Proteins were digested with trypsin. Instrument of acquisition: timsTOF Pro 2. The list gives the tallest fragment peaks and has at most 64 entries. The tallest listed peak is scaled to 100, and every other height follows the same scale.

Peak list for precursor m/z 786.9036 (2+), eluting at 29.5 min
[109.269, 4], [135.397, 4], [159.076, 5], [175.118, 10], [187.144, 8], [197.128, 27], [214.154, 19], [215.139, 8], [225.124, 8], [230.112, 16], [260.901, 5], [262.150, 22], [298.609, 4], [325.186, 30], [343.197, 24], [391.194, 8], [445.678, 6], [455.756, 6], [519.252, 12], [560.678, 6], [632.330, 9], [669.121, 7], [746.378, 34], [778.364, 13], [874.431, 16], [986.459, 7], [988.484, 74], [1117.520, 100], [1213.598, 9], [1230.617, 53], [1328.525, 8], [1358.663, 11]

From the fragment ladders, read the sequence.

The precursor has m/z 786.9036 and charge 2+, which gives a neutral mass of 1571.793 Da.

y-ion ladder, read starting at the C-terminus, from H2O plus a proton (19.018):
y1 175.118: +156.100 = R
y2 262.150: +87.032 = S
y3 391.194: +129.044 = E
y4 519.252: +128.058 = Q
y5 632.330: +113.078 = L/I
y6 746.378: +114.048 = N
y7 874.431: +128.053 = Q
y8 988.484: +114.053 = N
y9 1117.520: +129.036 = E
y10 1230.617: +113.097 = L/I
y11 1358.663: +128.046 = Q
How far from the last y ion to MH+? 214.14 = a gap that could be L/I + T

b ladder (N-terminus first), start = proton (1.007):
b2 215.139: +214.132 = a gap that could be L/I + T
b3 343.197: +128.058 = Q

These singly charged ions give only part of the sequence: <214.132>QLENQNLQESR. Read L as L or I.

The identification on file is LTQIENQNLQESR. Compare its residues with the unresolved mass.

214.132 Da is LT, whose residues add up to 214.132.
The peptide's calculated mass is 1571.790 Da.

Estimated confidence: confident, 99%
Matched peaks: y_1 (175.118), a_2 (187.144), b_2-H2O (197.128), b_2 (215.139), internal TQ (230.112), y_2 (262.150), b_3-H2O (325.186), b_3 (343.197), y_3 (391.194), y_4 (519.252), y_5 (632.330), y_6 (746.378), y_7 (874.431), y_8 (988.484), y_9 (1117.520), y_10 (1230.617), y_11 (1358.663)